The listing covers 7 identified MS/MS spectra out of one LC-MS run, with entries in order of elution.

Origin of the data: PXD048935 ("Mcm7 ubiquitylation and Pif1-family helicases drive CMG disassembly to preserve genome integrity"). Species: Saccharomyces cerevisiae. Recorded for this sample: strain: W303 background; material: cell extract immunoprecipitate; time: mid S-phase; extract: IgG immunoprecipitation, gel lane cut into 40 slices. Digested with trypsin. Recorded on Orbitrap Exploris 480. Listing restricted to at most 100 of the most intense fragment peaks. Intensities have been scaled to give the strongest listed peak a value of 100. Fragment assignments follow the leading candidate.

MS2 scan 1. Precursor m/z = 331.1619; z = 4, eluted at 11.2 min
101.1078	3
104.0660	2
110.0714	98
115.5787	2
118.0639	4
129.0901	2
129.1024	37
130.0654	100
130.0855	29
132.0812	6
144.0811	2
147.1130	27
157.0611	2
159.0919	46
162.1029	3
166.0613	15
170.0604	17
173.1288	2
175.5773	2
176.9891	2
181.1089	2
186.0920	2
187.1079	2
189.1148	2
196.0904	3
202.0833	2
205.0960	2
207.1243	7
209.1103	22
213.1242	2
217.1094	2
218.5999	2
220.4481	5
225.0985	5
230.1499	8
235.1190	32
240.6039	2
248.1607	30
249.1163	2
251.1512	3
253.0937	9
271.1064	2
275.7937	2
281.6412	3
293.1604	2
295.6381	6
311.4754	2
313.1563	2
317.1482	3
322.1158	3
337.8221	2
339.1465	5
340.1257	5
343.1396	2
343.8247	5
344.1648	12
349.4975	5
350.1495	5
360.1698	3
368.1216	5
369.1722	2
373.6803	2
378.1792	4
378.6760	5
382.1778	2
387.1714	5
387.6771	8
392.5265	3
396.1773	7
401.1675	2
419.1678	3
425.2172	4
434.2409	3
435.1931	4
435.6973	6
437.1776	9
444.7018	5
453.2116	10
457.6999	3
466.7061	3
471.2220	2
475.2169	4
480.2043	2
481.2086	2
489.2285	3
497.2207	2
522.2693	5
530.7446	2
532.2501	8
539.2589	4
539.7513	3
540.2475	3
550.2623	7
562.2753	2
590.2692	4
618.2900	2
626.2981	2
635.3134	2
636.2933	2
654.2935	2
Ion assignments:
| m/z | ion |
|---|---|
| 101.11 | K immonium |
| 110.07 | H immonium |
| 115.58 | y2-H2O++ |
| 118.06 | b2++ |
| 129.10 | y1-H2O |
| 130.09 | y1-NH3 |
| 147.11 | y1 |
| 159.09 | W immonium |
| 175.58 | b3++ |
| 202.08 | internal SN |
| 207.12 | a2 |
| 209.11 | y3-NH3++ |
| 217.11 | b2-H2O |
| 225.10 | internal HS |
| 230.15 | y2-H2O |
| 235.12 | b2 |
| 248.16 | y2 |
| 251.15 | internal IH |
| 253.09 | internal HD |
| 322.12 | internal HDS-H2O |
| 340.13 | internal HDS |
| 344.16 | b6++ |
| 350.15 | b3 |
| 378.18 | y6-NH3++ |
| 378.68 | b7-H2O++ |
| 387.68 | b7++ |
| 419.17 | b4-H2O |
| 425.22 | internal SIHS |
| 434.24 | y3 |
| 435.70 | b8-H2O++ |
| 437.18 | b4 |
| 444.70 | b8++ |
| 453.21 | internal HDSI |
| 522.27 | a5 |
| 532.25 | b5-H2O |
| 550.26 | b5 |
| 618.29 | y5-NH3 |
| 635.31 | y5 |
Candidate: PHDSIHSNWTK [confident]

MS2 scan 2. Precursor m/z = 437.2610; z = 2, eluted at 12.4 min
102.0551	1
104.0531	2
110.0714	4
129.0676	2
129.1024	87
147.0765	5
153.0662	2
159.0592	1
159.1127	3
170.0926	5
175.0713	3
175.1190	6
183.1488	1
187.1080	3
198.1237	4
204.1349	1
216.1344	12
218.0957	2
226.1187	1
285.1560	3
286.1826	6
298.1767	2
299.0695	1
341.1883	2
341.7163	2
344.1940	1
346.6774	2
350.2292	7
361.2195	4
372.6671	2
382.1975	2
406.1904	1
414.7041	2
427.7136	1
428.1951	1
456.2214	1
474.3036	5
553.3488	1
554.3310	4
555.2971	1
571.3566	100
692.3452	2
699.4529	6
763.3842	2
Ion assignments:
| m/z | ion |
|---|---|
| 147.08 | a2 |
| 159.11 | internal SV-CO |
| 175.07 | b2 |
| 175.12 | y1 |
| 187.11 | internal SV |
| 198.12 | internal SK-H2O |
| 216.13 | internal SK |
| 285.16 | b3-H2O |
| 286.18 | y5++ |
| 298.18 | internal PLS |
| 341.72 | y6-NH3++ |
| 344.19 | y3-NH3 |
| 350.23 | y6++ |
| 361.22 | y3 |
| 474.30 | y4 |
| 553.35 | y5-H2O |
| 554.33 | y5-NH3 |
| 571.36 | y5 |
| 699.45 | y6 |
Candidate: SSKPLSVR [confident]

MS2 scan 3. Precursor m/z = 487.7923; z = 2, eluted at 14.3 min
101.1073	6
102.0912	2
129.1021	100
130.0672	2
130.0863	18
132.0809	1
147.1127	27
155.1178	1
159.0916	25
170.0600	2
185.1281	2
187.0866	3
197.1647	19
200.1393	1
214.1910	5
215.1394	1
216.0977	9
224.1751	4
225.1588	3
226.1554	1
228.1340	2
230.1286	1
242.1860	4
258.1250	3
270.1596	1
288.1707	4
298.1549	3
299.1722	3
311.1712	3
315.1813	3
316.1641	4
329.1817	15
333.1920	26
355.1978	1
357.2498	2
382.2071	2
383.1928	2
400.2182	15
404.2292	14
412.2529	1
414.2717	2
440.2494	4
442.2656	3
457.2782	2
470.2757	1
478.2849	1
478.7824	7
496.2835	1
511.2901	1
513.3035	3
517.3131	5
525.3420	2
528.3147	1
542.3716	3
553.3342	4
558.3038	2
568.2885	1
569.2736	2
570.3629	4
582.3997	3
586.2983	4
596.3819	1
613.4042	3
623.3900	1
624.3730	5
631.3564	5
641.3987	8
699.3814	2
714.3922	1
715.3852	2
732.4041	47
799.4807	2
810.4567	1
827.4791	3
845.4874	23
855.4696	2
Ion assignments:
| m/z | ion |
|---|---|
| 101.11 | a1 |
| 129.10 | y1-H2O |
| 130.09 | y1-NH3 |
| 147.11 | y1 |
| 159.09 | W immonium |
| 185.13 | internal IA |
| 200.14 | internal NI-CO |
| 214.19 | a2 |
| 215.14 | internal IT |
| 216.10 | internal TN |
| 224.18 | b2-H2O |
| 225.16 | b2-NH3 |
| 228.13 | internal NI |
| 230.13 | internal AW-CO |
| 242.19 | b2 |
| 258.13 | internal AW |
| 299.17 | internal NIA |
| 311.17 | internal ITN-H2O |
| 315.18 | y2-H2O |
| 316.16 | y2-NH3 |
| 329.18 | internal ITN |
| 333.19 | y2 |
| 400.22 | internal TNIA |
| 404.23 | y3 |
| 440.25 | b4-NH3 |
| 442.27 | internal ITNI |
| 457.28 | b4 |
| 478.28 | precursor-H2O++ |
| 478.78 | precursor-NH3++ |
| 517.31 | y4 |
| 553.33 | b5-NH3 |
| 570.36 | b5 |
| 613.40 | a6 |
| 623.39 | b6-H2O |
| 624.37 | b6-NH3 |
| 631.36 | y5 |
| 641.40 | b6 |
| 714.39 | y6-H2O |
| 732.40 | y6 |
| 799.48 | a7 |
| 810.46 | b7-NH3 |
| 827.48 | b7 |
| 845.49 | y7 |
Candidate: KITNIAWK isolated at M+1 [fairly confident]

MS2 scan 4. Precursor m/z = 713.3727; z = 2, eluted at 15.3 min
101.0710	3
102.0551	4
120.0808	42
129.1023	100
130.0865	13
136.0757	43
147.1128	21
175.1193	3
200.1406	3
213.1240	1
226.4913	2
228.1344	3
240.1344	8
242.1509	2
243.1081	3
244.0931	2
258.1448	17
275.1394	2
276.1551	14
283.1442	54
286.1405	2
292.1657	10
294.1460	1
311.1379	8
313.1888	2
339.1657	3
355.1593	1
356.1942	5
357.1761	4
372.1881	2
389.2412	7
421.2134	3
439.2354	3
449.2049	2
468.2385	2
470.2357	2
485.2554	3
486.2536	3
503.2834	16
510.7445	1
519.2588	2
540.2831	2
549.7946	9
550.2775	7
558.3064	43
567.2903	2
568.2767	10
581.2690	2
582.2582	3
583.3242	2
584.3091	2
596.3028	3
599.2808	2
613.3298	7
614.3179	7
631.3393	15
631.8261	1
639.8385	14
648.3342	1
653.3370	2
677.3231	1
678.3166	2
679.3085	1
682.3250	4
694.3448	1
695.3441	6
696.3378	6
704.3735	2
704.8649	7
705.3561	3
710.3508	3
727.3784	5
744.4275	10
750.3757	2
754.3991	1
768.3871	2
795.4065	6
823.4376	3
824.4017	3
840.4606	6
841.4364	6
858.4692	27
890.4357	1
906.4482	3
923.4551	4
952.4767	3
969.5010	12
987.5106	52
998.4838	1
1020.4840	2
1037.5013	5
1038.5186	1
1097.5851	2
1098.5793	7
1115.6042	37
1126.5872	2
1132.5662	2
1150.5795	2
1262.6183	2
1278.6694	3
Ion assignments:
| m/z | ion |
|---|---|
| 101.07 | Q immonium |
| 102.06 | E immonium |
| 120.08 | F immonium |
| 129.10 | y1-H2O |
| 130.09 | y1-NH3 |
| 136.08 | Y immonium |
| 147.11 | y1 |
| 200.14 | internal NL-CO |
| 228.13 | internal NL |
| 242.15 | internal LQ |
| 243.11 | internal QN |
| 244.09 | internal EN |
| 258.14 | y2-H2O |
| 276.16 | y2 |
| 283.14 | a2 |
| 292.17 | internal YK |
| 311.14 | b2 |
| 339.17 | internal ENL-H2O |
| 356.19 | internal NLQ |
| 357.18 | internal ENL |
| 372.19 | internal KEN |
| 389.24 | y3 |
| 439.24 | b3 |
| 470.24 | internal NLQN |
| 485.26 | y8-H2O++ |
| 486.25 | y4-NH3 |
| 503.28 | y4 |
| 510.74 | b8-NH3++ |
| 519.26 | b8++ |
| 540.28 | a4 |
| 549.79 | y9-NH3++ |
| 558.31 | y9++ |
| 567.29 | b9-NH3++ |
| 568.28 | b4 |
| 613.33 | y5-H2O |
| 614.32 | y5-NH3 |
| 631.34 | y5 |
| 639.84 | y10++ |
| 682.33 | b5 |
| 704.37 | precursor-H2O++ |
| 704.86 | precursor-NH3++ |
| 744.43 | y6 |
| 795.41 | b6 |
| 840.46 | y7-H2O |
| 841.44 | y7-NH3 |
| 858.47 | y7 |
| 906.45 | b7-NH3 |
| 923.46 | b7 |
| 969.50 | y8-H2O |
| 987.51 | y8 |
| 1020.48 | b8-NH3 |
| 1037.50 | b8 |
| 1097.59 | y9-H2O |
| 1098.58 | y9-NH3 |
| 1115.60 | y9 |
| 1132.57 | b9-H2O |
| 1150.58 | b9 |
| 1262.62 | b10-NH3 |
| 1278.67 | y10 |
Candidate: FYKENLQNLEK [confident]

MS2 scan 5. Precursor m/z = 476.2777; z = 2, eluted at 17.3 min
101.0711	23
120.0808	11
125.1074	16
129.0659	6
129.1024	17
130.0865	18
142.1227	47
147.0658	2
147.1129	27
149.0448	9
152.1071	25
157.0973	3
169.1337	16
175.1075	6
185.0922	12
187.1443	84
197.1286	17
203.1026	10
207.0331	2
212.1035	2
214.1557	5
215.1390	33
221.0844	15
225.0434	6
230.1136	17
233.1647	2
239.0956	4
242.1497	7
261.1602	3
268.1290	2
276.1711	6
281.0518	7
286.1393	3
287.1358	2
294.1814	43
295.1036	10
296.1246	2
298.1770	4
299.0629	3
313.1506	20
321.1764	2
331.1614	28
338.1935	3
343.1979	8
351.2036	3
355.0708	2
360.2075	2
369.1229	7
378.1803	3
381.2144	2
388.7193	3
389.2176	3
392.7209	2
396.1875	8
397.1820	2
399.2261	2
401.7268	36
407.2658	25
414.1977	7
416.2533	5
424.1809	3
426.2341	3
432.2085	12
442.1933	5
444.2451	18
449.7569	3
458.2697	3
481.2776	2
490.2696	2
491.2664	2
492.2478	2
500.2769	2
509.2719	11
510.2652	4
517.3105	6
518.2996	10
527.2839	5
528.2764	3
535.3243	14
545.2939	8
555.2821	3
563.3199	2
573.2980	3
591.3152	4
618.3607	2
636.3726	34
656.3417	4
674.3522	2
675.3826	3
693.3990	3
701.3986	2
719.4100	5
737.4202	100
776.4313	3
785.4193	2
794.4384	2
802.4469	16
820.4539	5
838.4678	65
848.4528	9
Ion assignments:
| m/z | ion |
|---|---|
| 101.07 | Q immonium |
| 120.08 | F immonium |
| 129.10 | y1-H2O |
| 130.09 | y1-NH3 |
| 147.11 | y1 |
| 175.11 | internal TT-CO |
| 185.09 | internal TT-H2O |
| 187.14 | a2 |
| 197.13 | b2-H2O |
| 203.10 | internal TT |
| 212.10 | internal TQ-H2O |
| 214.16 | internal QI-CO |
| 215.14 | b2 |
| 230.11 | internal TQ |
| 233.16 | internal IF-CO |
| 242.15 | internal QI |
| 261.16 | internal IF |
| 276.17 | y2-H2O |
| 294.18 | y2 |
| 298.18 | b3-H2O |
| 313.15 | internal TTQ-H2O |
| 331.16 | internal TTQ |
| 343.20 | internal TQI |
| 360.21 | y6-H2O++ |
| 389.22 | internal QIF |
| 399.23 | b4-H2O |
| 407.27 | y3 |
| 432.21 | internal TTTQ |
| 444.25 | internal TTQI |
| 490.27 | internal TQIF |
| 517.31 | y4-H2O |
| 518.30 | y4-NH3 |
| 527.28 | b5-H2O |
| 535.32 | y4 |
| 545.29 | b5 |
| 618.36 | y5-H2O |
| 636.37 | y5 |
| 719.41 | y6-H2O |
| 737.42 | y6 |
| 820.45 | y7-H2O |
| 838.47 | y7 |
Candidate: LTTTQIFK [confident]

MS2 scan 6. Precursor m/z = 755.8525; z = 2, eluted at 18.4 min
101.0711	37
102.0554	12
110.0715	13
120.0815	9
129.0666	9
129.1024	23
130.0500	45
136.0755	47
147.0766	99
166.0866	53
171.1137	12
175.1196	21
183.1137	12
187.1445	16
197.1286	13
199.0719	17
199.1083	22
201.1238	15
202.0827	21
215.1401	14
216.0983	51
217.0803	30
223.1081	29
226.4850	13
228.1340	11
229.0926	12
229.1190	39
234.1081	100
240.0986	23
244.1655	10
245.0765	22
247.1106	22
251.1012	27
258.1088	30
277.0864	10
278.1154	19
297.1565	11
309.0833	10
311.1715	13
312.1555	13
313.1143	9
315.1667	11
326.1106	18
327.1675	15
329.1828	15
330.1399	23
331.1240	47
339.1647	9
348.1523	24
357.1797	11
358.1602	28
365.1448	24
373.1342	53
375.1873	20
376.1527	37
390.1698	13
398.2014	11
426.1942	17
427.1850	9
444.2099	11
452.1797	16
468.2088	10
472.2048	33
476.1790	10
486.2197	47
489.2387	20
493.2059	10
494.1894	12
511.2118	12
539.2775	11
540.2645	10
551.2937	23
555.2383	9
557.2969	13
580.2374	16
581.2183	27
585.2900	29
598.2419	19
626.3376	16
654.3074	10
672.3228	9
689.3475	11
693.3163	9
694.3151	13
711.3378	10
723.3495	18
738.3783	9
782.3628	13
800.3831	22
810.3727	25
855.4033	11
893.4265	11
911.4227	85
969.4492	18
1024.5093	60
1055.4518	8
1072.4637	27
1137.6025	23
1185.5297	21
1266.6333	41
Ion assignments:
| m/z | ion |
|---|---|
| 101.07 | Q immonium |
| 102.06 | E immonium |
| 129.07 | y1-H2O |
| 130.05 | y1-NH3 |
| 136.08 | Y immonium |
| 147.08 | y1 |
| 201.12 | a2 |
| 216.10 | y2-H2O |
| 217.08 | y2-NH3 |
| 229.12 | b2 |
| 234.11 | y2 |
| 297.16 | internal QVS-H2O |
| 311.17 | internal SQI-H2O |
| 315.17 | internal QVS |
| 329.18 | internal SQI |
| 330.14 | y3-H2O |
| 331.12 | y3-NH3 |
| 339.16 | internal EQV-H2O |
| 348.15 | y3 |
| 357.18 | internal EQV |
| 358.16 | b3 |
| 365.14 | internal SYN |
| 373.13 | internal DEQ |
| 444.21 | internal EQVS |
| 452.18 | internal SYNS |
| 468.21 | b4-H2O |
| 472.20 | internal DEQV |
| 486.22 | b4 |
| 493.21 | y4-H2O |
| 494.19 | y4-NH3 |
| 511.21 | y4 |
| 557.30 | a5 |
| 580.24 | y5-H2O |
| 581.22 | y5-NH3 |
| 585.29 | b5 |
| 598.24 | y5 |
| 654.31 | b6-H2O |
| 672.32 | b6 |
| 693.32 | y6-H2O |
| 694.32 | y6-NH3 |
| 711.34 | y6 |
| 782.36 | b7-H2O |
| 800.38 | b7 |
Candidate: IDEQVSQISYNSQ [confident]

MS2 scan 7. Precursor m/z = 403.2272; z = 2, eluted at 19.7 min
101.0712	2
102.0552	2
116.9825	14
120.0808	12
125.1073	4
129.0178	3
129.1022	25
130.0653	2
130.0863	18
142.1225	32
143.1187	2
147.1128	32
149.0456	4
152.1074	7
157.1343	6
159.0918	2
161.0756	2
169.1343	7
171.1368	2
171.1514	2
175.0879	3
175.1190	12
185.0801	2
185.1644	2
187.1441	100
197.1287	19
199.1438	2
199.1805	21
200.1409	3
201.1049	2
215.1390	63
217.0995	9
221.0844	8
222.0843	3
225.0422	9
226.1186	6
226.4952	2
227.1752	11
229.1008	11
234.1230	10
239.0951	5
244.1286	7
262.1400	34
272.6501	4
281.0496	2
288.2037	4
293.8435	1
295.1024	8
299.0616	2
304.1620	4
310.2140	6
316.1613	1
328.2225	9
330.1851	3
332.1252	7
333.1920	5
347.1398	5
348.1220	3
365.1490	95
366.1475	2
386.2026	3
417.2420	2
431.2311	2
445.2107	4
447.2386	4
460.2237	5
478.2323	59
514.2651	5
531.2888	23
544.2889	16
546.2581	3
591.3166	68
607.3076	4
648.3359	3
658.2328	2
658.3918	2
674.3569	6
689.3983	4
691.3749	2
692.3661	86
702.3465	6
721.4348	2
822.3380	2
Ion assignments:
| m/z | ion |
|---|---|
| 129.10 | y1-H2O |
| 130.09 | y1-NH3 |
| 147.11 | y1 |
| 187.14 | a2 |
| 197.13 | b2-H2O |
| 199.18 | internal LI-CO |
| 215.14 | b2 |
| 217.10 | internal IC |
| 227.18 | internal LI |
| 244.13 | y2-H2O |
| 262.14 | y2 |
| 310.21 | b3-H2O |
| 328.22 | b3 |
| 330.19 | internal LIC |
| 332.13 | internal ICD |
| 347.14 | y3-H2O |
| 348.12 | y3-NH3 |
| 365.15 | y3 |
| 431.23 | internal TLIC |
| 445.21 | internal LICD |
| 460.22 | y4-H2O |
| 478.23 | y4 |
| 591.32 | y5 |
| 674.36 | y6-H2O |
| 692.37 | y6 |
Candidate: ITLICDK [confident]